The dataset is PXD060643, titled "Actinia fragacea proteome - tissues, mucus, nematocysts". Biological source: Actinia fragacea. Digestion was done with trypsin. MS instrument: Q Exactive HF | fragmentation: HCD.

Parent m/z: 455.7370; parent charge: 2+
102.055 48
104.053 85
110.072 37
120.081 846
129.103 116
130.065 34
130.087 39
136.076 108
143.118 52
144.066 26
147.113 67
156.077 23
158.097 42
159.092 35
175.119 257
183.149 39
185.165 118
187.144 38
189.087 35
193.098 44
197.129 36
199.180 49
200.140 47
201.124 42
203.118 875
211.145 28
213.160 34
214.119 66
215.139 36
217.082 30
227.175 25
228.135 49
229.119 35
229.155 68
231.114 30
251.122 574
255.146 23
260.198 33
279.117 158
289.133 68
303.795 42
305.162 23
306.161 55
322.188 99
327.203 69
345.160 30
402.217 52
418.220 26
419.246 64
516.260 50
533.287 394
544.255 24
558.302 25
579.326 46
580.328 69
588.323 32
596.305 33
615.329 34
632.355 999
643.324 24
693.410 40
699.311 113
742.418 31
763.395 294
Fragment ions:
- y1 +R, 175.119
- y2 +M, 306.161
- y3 +L, 419.246
- y4 +N, 533.287
- y5 +V, 632.355
- y6 +M, 763.395
- b2 +FM, 279.117
- y2-NH3, 289.133
- y3-NH3, 402.217
- y4-NH3, 516.260
- y5-NH3, 615.329
- a2, 251.122
- int NL-CO, 200.140
- int VN, 214.119
- int NL, 228.135
- int MV, 231.114
- int VNL, 327.203
- int MVN, 345.160
- imm(M), 104.053
- imm(F), 120.081
Candidate sequences:
  FMVNLMR (0.99)
Chemical formula: C40H67N11O9S2
Calculated monoisotopic mass: 909.4565 Da
Precursor mass error: +3.3 ppm
Matched intensity: 60%
Cleavages seen: 6 of 6
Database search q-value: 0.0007
From protein: Endothelin-converting enzyme homolog isoform X1 (LOC116305239, A0A6P8IYD3)
Residues: 300-306
Measured neutral mass: 909.459 Da
Order not shown by the fragments: none